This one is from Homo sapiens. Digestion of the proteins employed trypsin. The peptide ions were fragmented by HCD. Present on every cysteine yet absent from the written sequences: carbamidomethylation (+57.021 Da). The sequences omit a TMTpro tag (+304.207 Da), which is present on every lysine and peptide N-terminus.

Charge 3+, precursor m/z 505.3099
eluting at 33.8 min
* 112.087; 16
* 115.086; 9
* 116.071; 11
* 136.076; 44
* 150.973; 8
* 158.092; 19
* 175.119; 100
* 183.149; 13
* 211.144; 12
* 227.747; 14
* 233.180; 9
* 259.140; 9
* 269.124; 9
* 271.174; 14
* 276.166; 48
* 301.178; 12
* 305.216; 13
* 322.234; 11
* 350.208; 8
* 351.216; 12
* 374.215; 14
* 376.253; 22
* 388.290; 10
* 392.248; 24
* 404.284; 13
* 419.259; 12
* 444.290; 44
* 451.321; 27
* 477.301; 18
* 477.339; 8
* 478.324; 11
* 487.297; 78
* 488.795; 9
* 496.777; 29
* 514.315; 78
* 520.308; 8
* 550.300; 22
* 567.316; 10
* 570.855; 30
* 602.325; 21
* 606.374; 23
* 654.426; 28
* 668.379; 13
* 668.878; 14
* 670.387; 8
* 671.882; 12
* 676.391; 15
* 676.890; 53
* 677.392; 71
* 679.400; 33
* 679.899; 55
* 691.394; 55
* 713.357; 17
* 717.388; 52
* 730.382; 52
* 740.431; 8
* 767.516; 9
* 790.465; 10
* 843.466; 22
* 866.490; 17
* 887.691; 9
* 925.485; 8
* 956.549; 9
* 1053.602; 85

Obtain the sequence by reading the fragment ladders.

The precursor ion (m/z 505.3099, charge 3+) has a neutral mass of 1512.908 Da.

y series, C-terminal residue first, counted from water plus a proton (19.018):
y1 175.119: +156.101 = R
y3 374.215: +199.096 = perhaps A + Q (order unknown)
y4 487.297: +113.082 = L/I
y5 602.325: +115.028 = D
y6 730.382: +128.057 = Q
y7 843.466: +113.084 = L/I
y8 956.549: +113.083 = L/I
y9 1053.602: +97.053 = P
Final y -> MH+: 460.31 = R with the terminal +304.21

These steps get as far as RPLLQDL<gap 199.096>R, leaving the gaps open. Each L may be isoleucine.

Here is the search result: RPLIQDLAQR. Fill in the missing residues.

199.096: AQ, 199.096 by calculation
Peptide mass: 1512.906 Da (calculated).

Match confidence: very strong
Fragment annotation: 175.119 = y(1), 374.215 = y(3), 487.297 = y(4), 602.325 = y(5), 730.382 = y(6), 843.466 = y(7), 956.549 = y(8), 1053.602 = y(9), 514.315 = b(6)^2+, 570.855 = b(7)^2+, 606.374 = b(8)^2+, 158.092 = y(1)-17, 713.357 = y(6)-17, 271.174 = b(2)-17^2+, 654.426 = b(3)-17, 567.316 = int PLIQD, 112.087 = immonium R-17, 305.216 = intact tag